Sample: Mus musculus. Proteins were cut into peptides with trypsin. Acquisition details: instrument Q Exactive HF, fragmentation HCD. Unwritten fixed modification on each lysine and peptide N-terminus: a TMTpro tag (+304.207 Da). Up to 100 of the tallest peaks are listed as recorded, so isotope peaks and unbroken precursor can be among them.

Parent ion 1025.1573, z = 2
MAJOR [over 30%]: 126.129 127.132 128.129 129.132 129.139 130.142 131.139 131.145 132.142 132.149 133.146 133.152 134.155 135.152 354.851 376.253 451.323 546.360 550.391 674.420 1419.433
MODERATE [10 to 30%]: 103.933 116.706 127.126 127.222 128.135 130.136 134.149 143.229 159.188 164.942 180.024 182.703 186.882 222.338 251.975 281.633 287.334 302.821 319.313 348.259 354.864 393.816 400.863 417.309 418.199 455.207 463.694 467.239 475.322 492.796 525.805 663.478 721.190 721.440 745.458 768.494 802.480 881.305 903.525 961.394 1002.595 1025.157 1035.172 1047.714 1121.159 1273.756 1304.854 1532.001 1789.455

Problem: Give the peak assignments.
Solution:
451.323: y1 +K
550.391: y2 +V
663.478: y3 +I
1047.714: y7
1304.854: y10 +GTV
376.253: b1 +A
475.322: b2 +V
546.360: b3 +A
674.420: b4 +Q
745.458: b5 +A
802.480: b6 +G
903.525: b7 +T
1002.595: b8 +V
1273.756: b11 +GTL
348.259: a1
1025.157: parent++
126.129: reporter ion
127.126: reporter ion
127.132: reporter ion
128.129: reporter ion
128.135: reporter ion
129.132: reporter ion
129.139: reporter ion
130.136: reporter ion
130.142: reporter ion
131.139: reporter ion
131.145: reporter ion
132.142: reporter ion
132.149: reporter ion
133.146: reporter ion
133.152: reporter ion
134.149: reporter ion
134.155: reporter ion
135.152: reporter ion

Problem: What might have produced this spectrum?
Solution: AVAQAGTVGTLLIVK, probability 0.99

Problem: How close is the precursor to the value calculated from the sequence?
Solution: Calculated m/z: 1025.1500; error: +7.1 ppm.